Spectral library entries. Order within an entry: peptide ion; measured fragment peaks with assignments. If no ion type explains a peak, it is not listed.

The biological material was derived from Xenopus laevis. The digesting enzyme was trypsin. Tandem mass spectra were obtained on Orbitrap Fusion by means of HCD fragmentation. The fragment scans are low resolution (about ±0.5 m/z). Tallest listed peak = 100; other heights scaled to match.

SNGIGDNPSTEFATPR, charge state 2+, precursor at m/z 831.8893
175.16	19 <y1>
202.08	24 <b2>
242.13	10 <b3-NH3>
259.18	53 <b3>
272.11	20 <y2>
344.06	11 <a4>
373.07	19 <y3>
444.22	13 <y4>
503.23	10 <y9^2>
591.28	21 <y5>
804.37	22 <y7-NH3>
821.41	23 <y7>
908.45	14 <y8>
909.39	9 <y8 isotope>
1005.44	100 <y9>
1119.46	36 <y10>
1120.51	19 <y10 isotope>
1291.47	68 <y12>
1292.55	53 <y12 isotope>
How sure: 0.99

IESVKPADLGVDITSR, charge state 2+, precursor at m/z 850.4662
175.18	13 <y1>
243.12	10 <b2>
312.14	14 <b3-H2O>
330.08	26 <b3>
401.25	6 <a4>
411.28	15 <b4-H2O>
429.15	7 <b4>
458.12	7 <y4-H2O>
476.24	8 <y4>
573.16	8 <y5-H2O>
636.25	11 <b6-H2O>
719.86	8 <b14^2>
841.41	25 <prec-H2O^2>
860.37	12 <y8>
1010.45	10 <b10>
1143.43	100 <y11>
1144.43	41 <y11 isotope>
1224.69	6 <b12>
How sure: 0.99